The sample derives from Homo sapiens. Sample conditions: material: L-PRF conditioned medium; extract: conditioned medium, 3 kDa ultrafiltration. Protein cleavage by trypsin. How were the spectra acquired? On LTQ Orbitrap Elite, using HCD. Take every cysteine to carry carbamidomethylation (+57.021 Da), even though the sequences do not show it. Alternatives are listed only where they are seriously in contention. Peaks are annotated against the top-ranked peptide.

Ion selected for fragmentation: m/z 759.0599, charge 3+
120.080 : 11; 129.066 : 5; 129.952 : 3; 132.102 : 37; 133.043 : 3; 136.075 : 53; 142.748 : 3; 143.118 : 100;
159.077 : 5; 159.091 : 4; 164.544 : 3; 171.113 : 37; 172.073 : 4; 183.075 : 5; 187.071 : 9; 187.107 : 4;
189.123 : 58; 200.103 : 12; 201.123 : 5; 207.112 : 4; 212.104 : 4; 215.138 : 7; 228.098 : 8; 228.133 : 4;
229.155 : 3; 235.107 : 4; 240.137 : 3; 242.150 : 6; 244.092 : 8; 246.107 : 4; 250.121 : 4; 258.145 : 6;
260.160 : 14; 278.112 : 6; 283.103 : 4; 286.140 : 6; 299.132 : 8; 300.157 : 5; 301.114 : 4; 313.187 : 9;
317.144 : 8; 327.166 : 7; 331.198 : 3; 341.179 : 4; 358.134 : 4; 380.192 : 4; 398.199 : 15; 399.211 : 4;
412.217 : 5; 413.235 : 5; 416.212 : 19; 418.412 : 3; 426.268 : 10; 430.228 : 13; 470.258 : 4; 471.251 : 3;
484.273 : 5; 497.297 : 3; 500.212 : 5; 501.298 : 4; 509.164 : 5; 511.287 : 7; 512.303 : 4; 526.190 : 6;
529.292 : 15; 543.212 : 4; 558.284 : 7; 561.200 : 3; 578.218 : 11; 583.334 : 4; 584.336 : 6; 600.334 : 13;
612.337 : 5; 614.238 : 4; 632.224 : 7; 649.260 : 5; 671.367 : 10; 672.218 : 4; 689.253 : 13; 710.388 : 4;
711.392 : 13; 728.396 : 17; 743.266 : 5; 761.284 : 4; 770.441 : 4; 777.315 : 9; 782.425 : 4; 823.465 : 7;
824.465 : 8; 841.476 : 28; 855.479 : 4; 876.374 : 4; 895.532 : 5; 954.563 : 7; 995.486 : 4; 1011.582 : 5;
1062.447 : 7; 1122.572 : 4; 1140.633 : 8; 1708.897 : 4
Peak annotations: 143.12 -> a2, 189.12 -> y2, 136.08 -> imm Y, 132.10 -> y1, 171.11 -> b2, 841.48 -> b9, 416.21 -> b5, 728.40 -> b8, 398.20 -> b5-H2O, 529.29 -> b6, 260.16 -> y3, 600.33 -> b7, 200.10 -> int(AQ), 426.27 -> int(IAQL), 187.07 -> int(GE), 313.19 -> int(IAQ), 244.09 -> int(NE), 228.10 -> int(SSA-H2O), 1140.63 -> b12, 511.29 -> b6-H2O, 823.47 -> b9-H2O, 954.56 -> b10, 327.17 -> b4-H2O, 258.15 -> b3, 286.14 -> int(GEV), 242.15 -> y3-H2O, 278.11 -> int(NY), 1011.58 -> b11, 300.16 -> int(LGE), 129.07 -> int(AG), 159.08 -> int(SA), 172.07 -> int(GN), 246.11 -> int(SSA), 301.11 -> int(GNE), 207.11 -> int(YA-CO), 250.12 -> int(NY-CO), 235.11 -> int(YA), 710.39 -> b8-H2O, 358.13 -> int(NEN), 283.10 -> int(GNE-H2O), 187.11 -> int(VS), 240.14 -> b3-H2O
What it could be:
  AVSSAIAQLLGEVAQGNENYAGI 0.99
Theoretical neutral mass: 2274.1492 Da; Precursor error: +3.8 ppm; Cleavages seen: 13 of 22; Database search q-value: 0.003; Residues whose order the peaks leave open: A1-V2, S4-A5, V13-Y20